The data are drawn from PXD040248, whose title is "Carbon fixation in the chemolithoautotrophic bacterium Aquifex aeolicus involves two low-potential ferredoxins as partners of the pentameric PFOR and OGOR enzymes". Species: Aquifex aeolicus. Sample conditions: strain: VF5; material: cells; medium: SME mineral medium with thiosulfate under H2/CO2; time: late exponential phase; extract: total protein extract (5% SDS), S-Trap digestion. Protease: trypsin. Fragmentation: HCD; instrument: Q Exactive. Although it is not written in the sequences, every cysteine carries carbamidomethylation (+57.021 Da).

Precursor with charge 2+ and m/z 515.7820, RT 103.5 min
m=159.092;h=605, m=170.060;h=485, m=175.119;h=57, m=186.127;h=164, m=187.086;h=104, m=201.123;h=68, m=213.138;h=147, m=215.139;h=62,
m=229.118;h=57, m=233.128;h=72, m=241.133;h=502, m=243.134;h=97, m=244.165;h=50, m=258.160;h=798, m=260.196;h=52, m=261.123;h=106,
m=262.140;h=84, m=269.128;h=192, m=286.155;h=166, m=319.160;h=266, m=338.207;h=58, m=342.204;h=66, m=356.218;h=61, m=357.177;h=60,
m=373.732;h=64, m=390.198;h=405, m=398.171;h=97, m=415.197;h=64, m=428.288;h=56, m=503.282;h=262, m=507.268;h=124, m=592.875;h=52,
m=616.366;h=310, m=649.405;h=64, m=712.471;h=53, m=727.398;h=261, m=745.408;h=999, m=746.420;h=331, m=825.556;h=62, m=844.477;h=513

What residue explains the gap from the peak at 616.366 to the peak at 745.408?
The peaks are 129.042 apart, matching glutamate (E) with residue mass 129.043.

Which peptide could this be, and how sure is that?
WVELLAGDK, firm, 99%

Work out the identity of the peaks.
y7+ = 745.408; a2+ = 258.160; imm W = 159.092; y8+ = 844.477; y4+ = 390.198; y6+ = 616.366; y3+ = 319.160; y5+ = 503.282; y7-H2O+ = 727.398; b2+ = 286.155; precursor-NH3++ = 507.268; y4-NH3++ = 187.086; internal-EL = 243.134; y2+ = 262.140; internal-VE-CO = 201.123; internal-VEL = 342.204; b3+ = 415.197; internal-EL-CO = 215.139; internal-ELL = 356.218; internal-LAGD = 357.177; internal-ELL-H2O = 338.207; internal-VE = 229.118